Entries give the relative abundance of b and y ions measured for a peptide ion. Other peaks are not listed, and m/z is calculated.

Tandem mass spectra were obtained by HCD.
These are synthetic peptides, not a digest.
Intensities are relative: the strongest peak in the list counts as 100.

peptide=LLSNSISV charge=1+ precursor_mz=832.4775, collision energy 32
205.1183,26 = y2 | 227.1754,80 = b2 | 314.2074,47 = b3 | 318.2024,8 = y3 | 405.2344,4 = y4
428.2504,27 = b4 | 515.2824,100 = b5 | 606.3093,5 = y6 | 628.3665,15 = b6 | 715.3985,7 = b7

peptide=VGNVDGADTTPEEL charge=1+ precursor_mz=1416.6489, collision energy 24
485.2354,3 = b5 | 487.2399,24 = y4 | 588.2875,9 = y5 | 613.2940,6 = b7 | 728.3210,18 = b8
804.3622,6 = y7 | 829.3687,15 = b9 | 875.3993,3 = y8 | 930.4163,100 = b10 | 932.4207,16 = y9
1047.4476,9 = y10 | 1146.5161,3 = y11 | 1156.5117,11 = b12 | 1260.5590,3 = y12 | 1285.5543,27 = b13

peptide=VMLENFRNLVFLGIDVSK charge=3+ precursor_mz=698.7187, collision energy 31
147.1128,10 = y1 | 231.1162,37 = b2 | 234.1448,26 = y2 | 333.2133,19 = y3 | 344.2002,5 = b3
366.2185,1 = y7^2 | 448.2402,16 = y4 | 473.2428,2 = b4 | 502.7527,16 = b8^2 | 559.2948,15 = b9^2
561.3243,8 = y5 | 608.8290,3 = b10^2 | 618.3457,54 = y6 | 680.9010,2 = y12^2 | 682.3632,1 = b11^2
731.4298,30 = y7 | 754.4352,6 = y13^2 | 811.4567,25 = y14^2 | 875.9780,38 = y15^2 | 878.4982,58 = y8
881.4714,3 = b15^2 | 890.4553,2 = b7 | 932.5200,100 = y16^2 | 977.5666,12 = y9 | 998.0402,27 = y17^2
1004.4982,16 = b8 | 1117.5823,23 = b9 | 1204.6936,2 = y11 | 1216.6506,14 = b10 | 1363.7191,6 = b11

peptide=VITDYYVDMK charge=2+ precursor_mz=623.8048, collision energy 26
147.1128,2 = y1 | 213.1598,35 = b2 | 278.1533,9 = y2 | 314.2074,4 = b3 | 393.1802,8 = y3
429.2344,2 = b4 | 492.2487,5 = y4 | 517.7286,3 = y8^2 | 574.2706,2 = y9^2 | 655.3120,8 = y5
818.3753,13 = y6 | 933.4022,13 = y7 | 1034.4500,100 = y8 | 1147.5339,6 = y9

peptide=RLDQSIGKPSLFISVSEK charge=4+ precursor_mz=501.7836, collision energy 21
147.1128,3 = y1 | 231.6316,1 = y4^2 | 257.1426,1 = b4^2 | 270.1924,1 = b2 | 275.1476,8 = y5^2
276.1554,2 = y2 | 300.6586,3 = b5^2 | 331.6896,17 = y6^2 | 357.2007,1 = b6^2 | 363.1874,19 = y3
385.2194,3 = b3 | 405.2238,9 = y7^2 | 448.2541,2 = b12^3 | 462.2558,16 = y4 | 485.9488,2 = b13^3
513.2780,9 = b4 | 514.9595,5 = b14^3 | 541.8013,9 = b10^2 | 549.2878,100 = y5 | 553.8082,3 = y10^2
598.3433,69 = b11^2 | 600.3100,14 = b5 | 646.3665,24 = y12^2 | 662.3719,38 = y6 | 671.8775,98 = b12^2
702.9085,9 = y13^2 | 713.3940,21 = b6 | 728.4196,11 = b13^2 | 746.4245,6 = y14^2 | 770.4155,4 = b7
771.9355,3 = b14^2 | 809.4404,5 = y7 | 810.4538,2 = y15^2 | 898.5105,2 = b8 | 1106.6093,2 = y10

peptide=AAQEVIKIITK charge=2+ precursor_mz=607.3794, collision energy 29
143.0815,33 = b2 | 147.1128,37 = y1 | 248.1605,77 = y2 | 271.1401,46 = b3 | 361.2445,30 = y3
400.1827,54 = b4 | 407.7917,3 = y7^2 | 472.3130,8 = y8^2 | 474.3286,30 = y4 | 499.2511,44 = b5
534.3266,3 = b10^2 | 536.3422,99 = y9^2 | 571.8608,75 = y10^2 | 602.4236,54 = y5 | 612.3351,24 = b6
715.5076,100 = y6 | 740.4301,6 = b7 | 814.5760,81 = y7 | 853.5142,42 = b8 | 943.6187,90 = y8
966.5983,30 = b9 | 1067.6459,9 = b10 | 1071.6772,23 = y9 | 1142.7144,3 = y10

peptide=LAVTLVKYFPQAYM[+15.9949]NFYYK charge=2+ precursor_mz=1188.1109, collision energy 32
147.1128,21 = y1 | 185.1284,58 = b2 | 284.1969,37 = b3 | 310.1761,54 = y2 | 385.2445,100 = b4
473.2395,51 = y3 | 498.3286,97 = b5 | 597.3970,31 = b6 | 620.3079,27 = y4 | 666.3897,12 = b12^2
734.3508,30 = y5 | 881.3862,20 = y6 | 888.5553,73 = b8 | 1035.6238,44 = b9 | 1115.4867,25 = y8
1340.5980,58 = y10 | 1487.6664,26 = y11

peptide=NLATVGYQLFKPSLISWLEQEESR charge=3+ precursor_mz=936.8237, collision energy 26
175.1190,4 = y1 | 228.1343,59 = b2 | 262.1510,9 = y2 | 299.1714,35 = b3 | 391.1936,5 = y3
400.2191,16 = b4 | 499.2875,4 = b5 | 520.2361,8 = y4 | 538.7540,4 = y8^2 | 556.3090,4 = b6
648.2947,16 = y5 | 719.3723,3 = b7 | 777.3373,40 = y6 | 787.3965,17 = y13^2 | 823.4692,1 = b15^2
847.4308,4 = b8 | 851.4440,22 = y14^2 | 866.9852,1 = b16^2 | 890.4214,31 = y7 | 924.9781,12 = y15^2
960.5149,9 = b9 | 981.5202,12 = y16^2 | 1016.5670,1 = b18^2 | 1045.5494,14 = y17^2 | 1076.5007,20 = y8
1107.5834,8 = b10 | 1127.0812,20 = y18^2 | 1155.5919,100 = y19^2 | 1163.5327,38 = y9 | 1205.1261,47 = y20^2
1235.6783,6 = b11 | 1255.6499,80 = y21^2 | 1276.6168,12 = y10 | 1291.1685,91 = y22^2 | 1389.7009,3 = y11
1532.8472,4 = b14 | 1573.7856,37 = y13 | 1645.9312,1 = b15 | 1701.8806,4 = y14 | 1848.9491,1 = y15

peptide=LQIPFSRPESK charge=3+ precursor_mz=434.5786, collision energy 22
147.1128,1 = y1 | 234.1448,8 = y2 | 242.1499,48 = b2 | 355.2340,6 = b3 | 425.7245,2 = y7^2
474.2509,100 = y8^2 | 530.7929,95 = y9^2 | 594.8222,15 = y10^2 | 703.3734,2 = y6 | 850.4418,3 = y7
947.4945,5 = y8